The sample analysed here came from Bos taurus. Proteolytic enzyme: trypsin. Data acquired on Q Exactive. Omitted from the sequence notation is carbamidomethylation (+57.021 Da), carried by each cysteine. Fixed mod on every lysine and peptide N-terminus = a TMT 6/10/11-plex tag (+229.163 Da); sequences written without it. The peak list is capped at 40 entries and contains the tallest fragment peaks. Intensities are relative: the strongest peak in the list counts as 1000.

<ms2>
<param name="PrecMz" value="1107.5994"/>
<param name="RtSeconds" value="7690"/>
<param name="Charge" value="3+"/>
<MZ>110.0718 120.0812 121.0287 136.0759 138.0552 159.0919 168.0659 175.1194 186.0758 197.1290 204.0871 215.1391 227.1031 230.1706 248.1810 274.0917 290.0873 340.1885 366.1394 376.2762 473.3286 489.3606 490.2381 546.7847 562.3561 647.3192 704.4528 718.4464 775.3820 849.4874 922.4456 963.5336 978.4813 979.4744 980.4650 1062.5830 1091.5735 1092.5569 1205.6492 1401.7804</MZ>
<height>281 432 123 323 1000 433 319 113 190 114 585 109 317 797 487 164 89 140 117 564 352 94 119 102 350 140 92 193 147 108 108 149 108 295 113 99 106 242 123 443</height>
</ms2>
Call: SSQN(deam)QFGILTLSWNIPELVNMGVWK
Estimated confidence: highly likely
Other candidates: SSQ(deam)NQFGILTLSWNIPELVNMGVWK - less likely
Mods: deamidation on N4; Elemental formula: C147[13C]8H240N34[15N]2O42S; Intensity explained: 47%; Backbone bonds with an ion: 13 of 24; Source protein: Complement C3 (C3, Q2UVX4); Position in protein: 180-204; Order taken from the database: S1-N4, T10-I15, P16-L18, G22-V23
Fragment matches for the first candidate: y1 (376.28) | y2 (562.36) | y4 (718.45) | y5 (849.49) | y6 (963.53) | y7 (1062.58) | y10 (1401.78) | b4 (647.32) | b5 (775.38) | b6 (922.45) | b7 (979.47) | b8 (1092.56) | b9 (1205.65) | int(IPE) (340.19) | imm. F (120.08) | imm. W (159.09) | tag ion (230.17)